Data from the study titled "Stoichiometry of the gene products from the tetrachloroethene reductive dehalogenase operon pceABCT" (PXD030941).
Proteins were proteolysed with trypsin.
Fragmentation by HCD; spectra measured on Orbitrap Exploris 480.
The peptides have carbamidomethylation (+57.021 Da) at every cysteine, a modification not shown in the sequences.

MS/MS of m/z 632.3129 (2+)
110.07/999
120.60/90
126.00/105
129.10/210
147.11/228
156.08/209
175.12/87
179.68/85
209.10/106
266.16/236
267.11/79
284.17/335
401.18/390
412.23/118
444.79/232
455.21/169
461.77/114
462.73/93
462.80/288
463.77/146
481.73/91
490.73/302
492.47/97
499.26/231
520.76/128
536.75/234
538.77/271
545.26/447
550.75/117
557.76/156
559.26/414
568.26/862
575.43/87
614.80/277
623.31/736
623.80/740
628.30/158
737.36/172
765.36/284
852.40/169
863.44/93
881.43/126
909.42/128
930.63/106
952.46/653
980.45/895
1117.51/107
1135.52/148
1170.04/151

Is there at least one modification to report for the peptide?
None to report.

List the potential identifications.
REDLNHSGAHK [0.99]

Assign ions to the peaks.
110.07 is imm. H; 980.45 is b9; 623.80 is precursor-NH3++; 623.31 is precursor-H2O++; 952.46 is a9; 545.26 is y10-H2O++; 559.26 is b10++; 401.18 is b3; 284.17 is y2; 490.73 is b9++; 765.36 is b6; 266.16 is y2-H2O; 499.26 is y5; 147.11 is y1; 129.10 is y1-H2O; 737.36 is a6; 852.40 is b7; 455.21 is b8++; 628.30 is b5; 909.42 is b8; 412.23 is y4; 550.75 is b10-NH3++; 1117.51 is b10; 209.10 is int AH; 863.44 is y8; 481.73 is b9-H2O++

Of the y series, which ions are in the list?
y1, y2, y4, y5 and y8.

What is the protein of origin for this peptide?
Tryptophan synthase beta chain (trpB, A0A857DIZ4), residues 84 to 94.

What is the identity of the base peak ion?
mz=110.07; ion=imm. H; description=the immonium ion of histidine